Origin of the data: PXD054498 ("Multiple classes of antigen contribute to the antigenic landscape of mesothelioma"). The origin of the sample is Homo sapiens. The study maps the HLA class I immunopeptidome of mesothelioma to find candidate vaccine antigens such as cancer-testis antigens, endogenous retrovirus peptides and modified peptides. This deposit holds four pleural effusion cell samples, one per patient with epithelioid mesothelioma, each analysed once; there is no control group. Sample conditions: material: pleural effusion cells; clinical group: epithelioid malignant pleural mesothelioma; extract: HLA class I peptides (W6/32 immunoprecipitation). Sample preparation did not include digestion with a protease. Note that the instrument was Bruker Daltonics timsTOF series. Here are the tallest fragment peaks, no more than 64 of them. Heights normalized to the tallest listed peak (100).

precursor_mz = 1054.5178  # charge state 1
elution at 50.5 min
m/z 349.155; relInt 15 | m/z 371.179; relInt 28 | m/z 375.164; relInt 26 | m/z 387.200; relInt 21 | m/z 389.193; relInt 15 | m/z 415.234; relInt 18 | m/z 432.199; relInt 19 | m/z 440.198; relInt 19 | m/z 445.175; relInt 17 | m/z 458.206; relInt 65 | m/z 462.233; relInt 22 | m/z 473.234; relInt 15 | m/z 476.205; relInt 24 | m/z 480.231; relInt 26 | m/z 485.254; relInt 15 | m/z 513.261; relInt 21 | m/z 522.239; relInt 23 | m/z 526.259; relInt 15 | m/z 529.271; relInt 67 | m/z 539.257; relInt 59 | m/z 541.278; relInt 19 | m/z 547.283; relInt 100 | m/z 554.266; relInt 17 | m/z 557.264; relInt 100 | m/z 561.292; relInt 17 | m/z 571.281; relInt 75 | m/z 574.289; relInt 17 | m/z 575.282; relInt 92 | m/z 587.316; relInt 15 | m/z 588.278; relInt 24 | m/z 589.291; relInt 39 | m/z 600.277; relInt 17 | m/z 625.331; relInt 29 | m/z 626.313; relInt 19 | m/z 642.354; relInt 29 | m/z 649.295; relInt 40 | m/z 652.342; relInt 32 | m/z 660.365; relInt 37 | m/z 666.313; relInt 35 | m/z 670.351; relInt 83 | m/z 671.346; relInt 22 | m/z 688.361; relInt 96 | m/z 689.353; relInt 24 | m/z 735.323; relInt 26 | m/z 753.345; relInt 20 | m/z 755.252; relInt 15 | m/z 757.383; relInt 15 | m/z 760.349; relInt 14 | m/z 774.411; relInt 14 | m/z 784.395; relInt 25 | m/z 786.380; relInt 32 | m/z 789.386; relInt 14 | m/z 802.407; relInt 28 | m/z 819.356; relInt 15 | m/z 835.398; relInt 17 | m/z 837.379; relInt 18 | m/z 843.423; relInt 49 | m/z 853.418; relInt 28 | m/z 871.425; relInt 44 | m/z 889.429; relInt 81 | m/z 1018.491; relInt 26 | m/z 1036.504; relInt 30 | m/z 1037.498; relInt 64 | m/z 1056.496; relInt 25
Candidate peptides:
#1 VTTSWLNSF 99%
Modifications: none
Elemental formula: C49H71N11O15
Monoisotopic mass: 1053.5131 Da
Share of listed intensity explained: 54%
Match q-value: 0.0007
Protein's organism: Homo sapiens
Measured neutral mass: 1053.511 Da
Residues whose order the peaks leave open: V1-T3
Fragment annotation: 371.179 b4-H2O, 375.164 int(TSW), 387.200 int(SWL), 389.193 b4, 462.233 y4-H2O, 476.205 int(TTSW), 480.231 y4, 547.283 a5, 557.264 b5-H2O, 575.282 b5, 649.295 y5-NH3, 660.365 a6, 666.313 y5, 670.351 b6-H2O, 671.346 b6-H2O 13C, 688.361 b6, 689.353 b6 13C, 735.323 y6-H2O, 753.345 y6, 774.411 a7, 784.395 b7-H2O, 802.407 b7, 837.379 y7-NH3, 871.425 b8-H2O, 889.429 b8, 1036.504 prec-H2O, 1037.498 prec-NH3